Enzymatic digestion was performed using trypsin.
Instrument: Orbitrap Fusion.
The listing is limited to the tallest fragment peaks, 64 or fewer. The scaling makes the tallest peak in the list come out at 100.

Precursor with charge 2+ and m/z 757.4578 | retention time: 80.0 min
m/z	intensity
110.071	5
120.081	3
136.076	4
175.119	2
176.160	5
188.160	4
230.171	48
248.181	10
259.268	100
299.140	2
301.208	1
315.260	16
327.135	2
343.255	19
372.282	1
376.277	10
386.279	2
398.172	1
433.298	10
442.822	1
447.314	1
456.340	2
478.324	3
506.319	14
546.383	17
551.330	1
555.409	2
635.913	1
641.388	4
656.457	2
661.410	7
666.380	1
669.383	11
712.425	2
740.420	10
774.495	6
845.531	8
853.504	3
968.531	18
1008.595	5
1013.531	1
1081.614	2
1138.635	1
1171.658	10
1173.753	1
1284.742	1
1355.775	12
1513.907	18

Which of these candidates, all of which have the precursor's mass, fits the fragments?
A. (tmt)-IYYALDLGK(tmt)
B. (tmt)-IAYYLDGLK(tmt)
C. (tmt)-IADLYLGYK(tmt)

A = (tmt)-IYYALDLGK(tmt). The number of matched b and y ions is 16 for A, 10 for B and 4 for C.

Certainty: almost certain, 99%
Annotated peaks: 230.171 = tag ion, 343.255 = b1, 968.531 = b6, 1513.907 = p, 546.383 = y3, 315.260 = a1, 506.319 = b2, 669.383 = b3, 740.420 = b4, 433.298 = y2, 1171.658 = y8, 376.277 = y1, 845.531 = y6, 661.410 = y4, 774.495 = y5, 1008.595 = y7, 641.388 = a3, 136.076 = Y immonium, 853.504 = b5, 478.324 = a2, 712.425 = a4, 299.140 = internal-YY-CO, 1081.614 = b7, 327.135 = internal-YY, 398.172 = internal-YYA, 1138.635 = b8